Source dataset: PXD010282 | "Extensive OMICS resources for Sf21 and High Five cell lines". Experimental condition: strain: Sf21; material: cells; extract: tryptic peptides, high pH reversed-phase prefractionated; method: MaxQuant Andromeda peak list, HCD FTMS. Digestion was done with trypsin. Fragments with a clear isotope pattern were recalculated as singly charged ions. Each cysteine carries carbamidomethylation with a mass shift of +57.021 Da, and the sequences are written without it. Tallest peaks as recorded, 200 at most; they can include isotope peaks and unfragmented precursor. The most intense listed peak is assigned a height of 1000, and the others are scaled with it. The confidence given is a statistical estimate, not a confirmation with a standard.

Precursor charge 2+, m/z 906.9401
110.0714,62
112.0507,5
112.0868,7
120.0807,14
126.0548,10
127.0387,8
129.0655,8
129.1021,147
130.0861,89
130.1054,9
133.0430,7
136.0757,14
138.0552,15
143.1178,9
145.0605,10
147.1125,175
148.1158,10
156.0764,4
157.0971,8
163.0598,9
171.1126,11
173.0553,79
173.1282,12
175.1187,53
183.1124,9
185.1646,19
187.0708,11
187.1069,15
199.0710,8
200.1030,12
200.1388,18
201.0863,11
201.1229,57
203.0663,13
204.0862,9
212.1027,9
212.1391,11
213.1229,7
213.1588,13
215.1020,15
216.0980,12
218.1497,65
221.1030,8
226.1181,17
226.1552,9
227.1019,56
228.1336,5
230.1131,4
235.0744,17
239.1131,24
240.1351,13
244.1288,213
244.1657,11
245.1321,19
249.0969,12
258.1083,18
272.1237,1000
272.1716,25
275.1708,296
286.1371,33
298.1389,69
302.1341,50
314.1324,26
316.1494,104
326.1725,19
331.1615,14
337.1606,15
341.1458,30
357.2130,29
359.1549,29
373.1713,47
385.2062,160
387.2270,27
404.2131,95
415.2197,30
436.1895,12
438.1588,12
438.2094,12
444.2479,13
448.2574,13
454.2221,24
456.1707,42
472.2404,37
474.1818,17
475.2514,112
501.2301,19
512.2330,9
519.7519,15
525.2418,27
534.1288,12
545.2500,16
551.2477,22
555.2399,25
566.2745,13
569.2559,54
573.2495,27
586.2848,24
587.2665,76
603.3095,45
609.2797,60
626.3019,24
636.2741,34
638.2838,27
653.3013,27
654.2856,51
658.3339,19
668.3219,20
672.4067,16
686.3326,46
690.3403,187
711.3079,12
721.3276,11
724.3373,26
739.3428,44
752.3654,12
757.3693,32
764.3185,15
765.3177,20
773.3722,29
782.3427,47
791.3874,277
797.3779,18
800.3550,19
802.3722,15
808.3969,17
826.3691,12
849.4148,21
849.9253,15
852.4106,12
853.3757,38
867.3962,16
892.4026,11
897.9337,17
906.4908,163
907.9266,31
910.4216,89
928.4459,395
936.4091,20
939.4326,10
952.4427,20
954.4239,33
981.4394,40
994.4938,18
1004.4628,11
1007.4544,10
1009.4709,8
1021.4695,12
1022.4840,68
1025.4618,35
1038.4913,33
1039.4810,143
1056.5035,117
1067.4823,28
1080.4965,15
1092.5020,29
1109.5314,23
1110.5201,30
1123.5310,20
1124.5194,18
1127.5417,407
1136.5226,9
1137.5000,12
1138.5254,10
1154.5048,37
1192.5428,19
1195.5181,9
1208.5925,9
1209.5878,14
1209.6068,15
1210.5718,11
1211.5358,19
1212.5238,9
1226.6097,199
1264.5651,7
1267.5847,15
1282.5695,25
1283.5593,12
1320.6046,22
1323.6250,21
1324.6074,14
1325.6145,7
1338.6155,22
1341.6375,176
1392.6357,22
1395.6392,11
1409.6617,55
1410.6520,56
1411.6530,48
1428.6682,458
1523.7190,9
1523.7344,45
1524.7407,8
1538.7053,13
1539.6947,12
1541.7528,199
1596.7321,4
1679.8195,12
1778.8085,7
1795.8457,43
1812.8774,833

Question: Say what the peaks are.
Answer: [(147.1125, "y1 +K"), (218.1497, "y2 +A"), (275.1708, "y3 +G"), (404.2131, "y4 +E"), (475.2514, "y5 +A"), (603.3095, "y6 +Q"), (690.3403, "y7 +S"), (791.3874, "y8 +T"), (928.4459, "y9 +H"), (1056.5035, "y10 +Q"), (1127.5417, "y11 +A"), (1226.6097, "y12 +V"), (1341.6375, "y13 +D"), (1428.6682, "y14 +S"), (1541.7528, "y15 +I"), (173.0553, "b2 +DG"), (272.1237, "b3 +V"), (385.2062, "b4 +I"), (472.2404, "b5 +S"), (587.2665, "b6 +D"), (686.3326, "b7 +V"), (757.3693, "b8 +A"), (1022.4840, "b10 +QH"), (1123.5310, "b11 +T"), (1210.5718, "b12 +S"), (1338.6155, "b13 +Q"), (1409.6617, "b14 +A"), (1538.7053, "b15 +E"), (129.1021, "y1-18"), (130.0861, "y1-17"), (200.1388, "y2-18"), (201.1229, "y2-17"), (586.2848, "y6-17"), (773.3722, "y8-18"), (1038.4913, "y10-18"), (1039.4810, "y10-17"), (519.7519, "y10-18^2"), (1109.5314, "y11-18"), (1110.5201, "y11-17"), (1208.5925, "y12-18"), (1209.5878, "y12-17"), (1323.6250, "y13-18"), (1324.6074, "y13-17"), (1410.6520, "y14-18"), (1523.7344, "y15-18"), (1679.8195, "y17-18"), (569.2559, "b6-18"), (668.3219, "b7-18"), (1320.6046, "b13-18"), (1392.6357, "b14-17"), (145.0605, "a2"), (244.1288, "a3"), (357.2130, "a4"), (444.2479, "a5"), (994.4938, "a10"), (897.9337, "precursor-18^2"), (1812.8774, "precursor"), (129.0655, "int. GA"), (143.1178, "int. VA-28"), (157.0971, "int. GV"), (171.1126, "int. VA"), (185.1646, "int. VI-28"), (187.0708, "int. EG"), (187.1069, "int. DV-28"), (200.1030, "int. AQ"), (201.0863, "int. AE"), (203.0663, "int. SD"), (213.1588, "int. VI"), (215.1020, "int. DV"), (216.0980, "int. SQ"), (221.1030, "int. HT-18"), (239.1131, "int. HT"), (258.1083, "int. AEG"), (286.1371, "int. DVA"), (298.1389, "int. ISD-18"), (302.1341, "int. SDV"), (316.1494, "int. ISD"), (337.1606, "int. AQH"), (373.1713, "int. SDVA"), (415.2197, "int. VISD"), (438.2094, "int. AQHT"), (110.0714, "imm H"), (130.1054, "y1-18+i"), (148.1158, "y1+i"), (245.1321, "a3+i"), (1325.6145, "y13-17+i"), (1411.6530, "y14-18+i"), (1524.7407, "y15-18+i")]

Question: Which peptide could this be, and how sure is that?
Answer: DGVISDVAQHTSQAEGAK, 0.99

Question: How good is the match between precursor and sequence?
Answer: The expected m/z is 906.9398, making the error +0.4 ppm.

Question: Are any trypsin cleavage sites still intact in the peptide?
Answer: Missed sites: 0.

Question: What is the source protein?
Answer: protein-serine/threonine phosphatase (LOC118266893, A0A9R0D0X7, Spodoptera frugiperda), residues 614 to 631; number of other genes with the same peptide: 1.

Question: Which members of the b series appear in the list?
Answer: b2, b3, b4, b5, b6, b7, b8, b10, b11, b12, b13, b14 and b15.